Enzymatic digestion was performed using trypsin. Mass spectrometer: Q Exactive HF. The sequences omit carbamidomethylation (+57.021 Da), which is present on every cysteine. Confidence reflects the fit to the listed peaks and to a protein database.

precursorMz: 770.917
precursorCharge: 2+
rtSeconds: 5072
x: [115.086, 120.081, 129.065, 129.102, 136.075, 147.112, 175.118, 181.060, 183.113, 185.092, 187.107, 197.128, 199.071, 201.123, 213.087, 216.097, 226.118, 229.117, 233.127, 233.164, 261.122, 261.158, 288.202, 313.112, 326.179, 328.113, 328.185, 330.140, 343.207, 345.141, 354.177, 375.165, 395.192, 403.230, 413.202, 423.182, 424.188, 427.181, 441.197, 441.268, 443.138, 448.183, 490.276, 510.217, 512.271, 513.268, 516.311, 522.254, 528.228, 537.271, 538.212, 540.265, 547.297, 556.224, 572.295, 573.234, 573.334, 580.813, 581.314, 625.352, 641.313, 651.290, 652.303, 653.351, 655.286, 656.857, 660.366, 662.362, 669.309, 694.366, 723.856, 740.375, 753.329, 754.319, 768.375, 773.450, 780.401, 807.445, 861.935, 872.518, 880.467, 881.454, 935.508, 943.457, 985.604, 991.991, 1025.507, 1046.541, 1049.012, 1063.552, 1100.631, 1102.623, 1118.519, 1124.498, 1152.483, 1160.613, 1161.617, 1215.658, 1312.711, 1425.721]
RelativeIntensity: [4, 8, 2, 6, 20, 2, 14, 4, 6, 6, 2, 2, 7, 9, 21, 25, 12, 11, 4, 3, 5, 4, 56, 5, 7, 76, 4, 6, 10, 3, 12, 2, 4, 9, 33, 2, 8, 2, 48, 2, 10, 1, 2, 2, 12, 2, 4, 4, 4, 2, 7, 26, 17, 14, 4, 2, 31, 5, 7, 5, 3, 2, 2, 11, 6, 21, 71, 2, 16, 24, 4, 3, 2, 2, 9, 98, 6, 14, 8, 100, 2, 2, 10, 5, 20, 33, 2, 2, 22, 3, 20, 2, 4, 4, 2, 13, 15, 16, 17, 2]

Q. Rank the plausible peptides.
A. LDPDDIVLSGIDLR
Confidence: high, 99%
Runners-up: none

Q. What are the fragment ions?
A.
  872.518 y8
  773.450 y7
  328.113 int DPD
  660.366 y6
  288.202 y2
  441.197 b4
  413.202 a4
  573.334 y5
  540.265 int PDDIV
  656.857 y12^2+
  213.087 int DP
  985.604 y9
  1100.631 y10
  1312.711 y12
  1215.658 y11
  669.309 b6
  175.118 y1
  556.224 b5
  229.117 b2
  653.351 int PDDIVL
  443.138 int DPDD
  768.375 b7
  201.123 a2
  403.230 y3
  538.212 b5-H2O
  185.092 int DP-CO
  328.185 int DIV
  528.228 a5
  516.311 y4
  740.375 a7
  641.313 a6
  1025.507 b10
  441.268 int DIVL
  423.182 b4-H2O
  881.454 b8
  651.290 b6-H2O

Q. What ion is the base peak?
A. The ion y8 gives the peak at m/z 872.518; it corresponds to the last 8 residues (VLSGIDLR), charge 1+.

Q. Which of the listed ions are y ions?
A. y1, y2, y3, y4, y5, y6, y7, y8, y9, y10, y11 and y12.